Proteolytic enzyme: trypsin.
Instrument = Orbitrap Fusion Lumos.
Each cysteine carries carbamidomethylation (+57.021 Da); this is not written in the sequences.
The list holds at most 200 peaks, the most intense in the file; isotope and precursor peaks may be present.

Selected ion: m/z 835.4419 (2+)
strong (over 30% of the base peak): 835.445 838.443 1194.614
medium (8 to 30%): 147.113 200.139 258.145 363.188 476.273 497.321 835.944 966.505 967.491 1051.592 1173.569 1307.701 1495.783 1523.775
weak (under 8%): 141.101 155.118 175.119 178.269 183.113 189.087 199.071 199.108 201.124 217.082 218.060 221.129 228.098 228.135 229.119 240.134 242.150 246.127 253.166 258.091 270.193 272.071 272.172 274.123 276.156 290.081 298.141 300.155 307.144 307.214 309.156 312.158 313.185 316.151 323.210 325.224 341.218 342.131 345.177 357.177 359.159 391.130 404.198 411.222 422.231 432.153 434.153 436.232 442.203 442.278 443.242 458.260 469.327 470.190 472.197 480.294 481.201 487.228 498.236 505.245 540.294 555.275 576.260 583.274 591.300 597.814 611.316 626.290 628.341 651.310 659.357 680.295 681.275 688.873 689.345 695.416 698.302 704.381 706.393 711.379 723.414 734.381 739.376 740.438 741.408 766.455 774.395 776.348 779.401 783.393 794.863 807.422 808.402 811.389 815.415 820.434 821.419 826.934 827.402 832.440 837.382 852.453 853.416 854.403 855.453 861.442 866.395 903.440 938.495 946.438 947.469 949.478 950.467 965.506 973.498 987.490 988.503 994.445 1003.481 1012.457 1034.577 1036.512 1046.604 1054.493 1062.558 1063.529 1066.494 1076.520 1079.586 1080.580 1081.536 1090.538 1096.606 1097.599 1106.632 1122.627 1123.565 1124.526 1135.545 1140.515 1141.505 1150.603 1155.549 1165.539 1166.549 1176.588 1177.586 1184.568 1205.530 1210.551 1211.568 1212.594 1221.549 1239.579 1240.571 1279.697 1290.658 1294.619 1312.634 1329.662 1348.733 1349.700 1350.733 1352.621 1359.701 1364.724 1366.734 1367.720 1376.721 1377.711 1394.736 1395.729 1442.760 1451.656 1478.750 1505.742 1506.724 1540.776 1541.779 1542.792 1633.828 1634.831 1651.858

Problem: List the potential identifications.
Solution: NLLRPEDQLDLSEK
Est. probability: 99%

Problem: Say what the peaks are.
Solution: 147.11 y1, 183.11 internal-LS-H2O, 189.09 internal-SE-CO, 199.07 internal-SE-H2O, 200.14 a2, 201.12 internal-LS, 217.08 internal-SE, 228.14 b2, 229.12 internal-LD, 242.15 internal-QL, 258.15 y2-H2O, 270.19 internal-LR, 276.16 y2, 298.14 internal-DLS-H2O, 316.15 internal-DLS, 323.21 b3-H2O, 341.22 b3, 342.13 internal-PED, 345.18 y3-H2O, 357.18 internal-DQL, 363.19 y3, 458.26 y4-H2O, 469.33 a4, 470.19 internal-PEDQ, 476.27 y4, 480.29 b4-NH3, 497.32 b4, 540.29 b9^2+, 583.27 internal-PEDQL, 591.30 y5, 597.81 b10^2+, 688.87 b12-H2O^2+, 698.30 internal-PEDQLD, 704.38 y6, 706.39 b6-NH3, 723.41 b6, 815.42 y7-NH3, 820.43 b7-H2O, 821.42 b7-NH3, 826.93 parent-NH3^2+, 832.44 y7, 835.45 parent^2+, 835.94 parent^2+ M+1, 838.44 b7, 947.47 y8, 949.48 b8-NH3, 966.51 b8, 1051.59 a9, 1062.56 b9-NH3, 1076.52 y9, 1079.59 b9, 1080.58 b9 M+1, 1155.55 y10-H2O, 1173.57 y10, 1177.59 b10-NH3, 1194.61 b10, 1279.70 a11, 1290.66 b11-NH3, 1307.70 b11, 1312.63 y11-NH3, 1329.66 y11, 1366.73 a12, 1376.72 b12-H2O, 1394.74 b12, 1395.73 b12 M+1, 1442.76 y12, 1495.78 a13, 1523.78 b13

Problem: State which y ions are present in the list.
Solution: y1, y2, y3, y4, y5, y6, y7, y8, y9, y10, y11 and y12.

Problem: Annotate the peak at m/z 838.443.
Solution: Peak m/z 838.443 -> b7: the first 7 residues (NLLRPED), charge 1+.

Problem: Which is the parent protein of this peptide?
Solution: Uncharacterized protein (g.24733, A0A1B6GIP3, Cuerna arida), residues 41 to 54 (not unique: other genes encoding it, 1).

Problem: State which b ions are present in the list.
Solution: b2, b3, b4, b6, b7, b8, b9, b10, b11, b12 and b13.